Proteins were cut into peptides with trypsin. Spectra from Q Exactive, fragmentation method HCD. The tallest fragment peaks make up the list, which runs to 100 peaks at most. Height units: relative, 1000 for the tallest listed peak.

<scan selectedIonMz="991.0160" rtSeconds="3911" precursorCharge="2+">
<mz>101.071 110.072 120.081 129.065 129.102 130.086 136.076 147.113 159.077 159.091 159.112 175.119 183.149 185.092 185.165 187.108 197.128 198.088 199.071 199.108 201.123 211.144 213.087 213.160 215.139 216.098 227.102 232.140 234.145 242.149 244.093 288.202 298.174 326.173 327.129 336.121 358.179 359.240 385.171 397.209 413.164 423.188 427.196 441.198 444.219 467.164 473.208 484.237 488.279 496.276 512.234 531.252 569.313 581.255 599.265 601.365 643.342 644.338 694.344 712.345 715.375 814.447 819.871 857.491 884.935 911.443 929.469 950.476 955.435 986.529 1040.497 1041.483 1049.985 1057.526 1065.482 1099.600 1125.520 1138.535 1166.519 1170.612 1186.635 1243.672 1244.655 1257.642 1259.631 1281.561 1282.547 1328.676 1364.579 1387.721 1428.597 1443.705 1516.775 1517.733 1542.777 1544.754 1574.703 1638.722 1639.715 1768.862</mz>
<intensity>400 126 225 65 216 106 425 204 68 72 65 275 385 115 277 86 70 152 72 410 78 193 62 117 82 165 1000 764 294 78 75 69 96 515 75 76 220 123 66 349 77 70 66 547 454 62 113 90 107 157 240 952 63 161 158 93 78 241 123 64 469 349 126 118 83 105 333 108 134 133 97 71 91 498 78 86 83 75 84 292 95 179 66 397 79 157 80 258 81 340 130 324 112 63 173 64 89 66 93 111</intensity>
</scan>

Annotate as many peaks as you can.
m/z 101.071: imm Q
m/z 175.119: y1
m/z 185.165: a2
m/z 213.160: b2
m/z 232.140: y2
m/z 298.174: internal ISP
m/z 326.173: internal VPE
m/z 427.196: y4-NH3
m/z 441.198: internal PEVD
m/z 444.219: y4
m/z 512.234: internal PEVDA
m/z 531.252: y5
m/z 599.265: internal PEVDAS
m/z 644.338: y6
m/z 715.375: y7
m/z 814.447: y8
m/z 884.935: y17++
m/z 929.469: y9
m/z 1040.497: y10-NH3
m/z 1057.526: y10
m/z 1170.612: y11
m/z 1257.642: y12
m/z 1328.676: y13
m/z 1443.705: y14
m/z 1542.777: y15
m/z 1768.862: y17

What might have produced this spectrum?
IVPEVDASIQDVAISPDGR
Match confidence: 99%

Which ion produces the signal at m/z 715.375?
Identity of m/z 715.375: y7 - the last 7 residues (AISPDGR), charge 1+.

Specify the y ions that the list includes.
y1, y2, y4, y5, y6, y7, y8, y9, y10, y11, y12, y13, y14, y15 and y17.

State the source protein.
Protein LST8 homolog (Lst8, Q9W328), residues 160 to 178.

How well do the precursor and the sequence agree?
The calculated m/z is 991.0155, so the error is +0.5 ppm.